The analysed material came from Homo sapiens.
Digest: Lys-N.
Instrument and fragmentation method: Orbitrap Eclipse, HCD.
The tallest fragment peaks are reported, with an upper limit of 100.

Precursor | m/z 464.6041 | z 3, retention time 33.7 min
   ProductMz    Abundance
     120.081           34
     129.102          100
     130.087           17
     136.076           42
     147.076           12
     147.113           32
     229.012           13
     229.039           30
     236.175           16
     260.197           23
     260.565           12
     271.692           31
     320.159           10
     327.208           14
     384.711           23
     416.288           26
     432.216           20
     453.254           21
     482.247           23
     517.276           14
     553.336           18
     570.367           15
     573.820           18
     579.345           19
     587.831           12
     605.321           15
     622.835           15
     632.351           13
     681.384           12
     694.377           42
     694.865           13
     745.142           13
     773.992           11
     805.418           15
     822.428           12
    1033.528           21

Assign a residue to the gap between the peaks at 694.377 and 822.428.
That is a gap of 128.051, so it matches glutamine (Q) (residue mass 128.059).

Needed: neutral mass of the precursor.
The m/z less the proton mass (1.00728), all multiplied by 3, is 1390.790 Da.

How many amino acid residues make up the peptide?
12 residues.

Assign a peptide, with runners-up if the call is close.
KRTIAQDYGVLK
Assignment confidence: 99%

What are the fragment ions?
129.102 [y1-H2O]; 136.076 [Imm-Y]; 694.377 [y6]; 147.113 [y1]; 416.288 [y4]; 260.197 [y2]; 1033.528 [b9]; 579.345 [y5]; 553.336 [b5-NH3]; 130.087 [y1-NH3]; 805.418 [y7-NH3]; 570.367 [b5]; 517.276 [b9^2]; 632.351 [y11^2]; 822.428 [y7]; 320.159 [int YGV]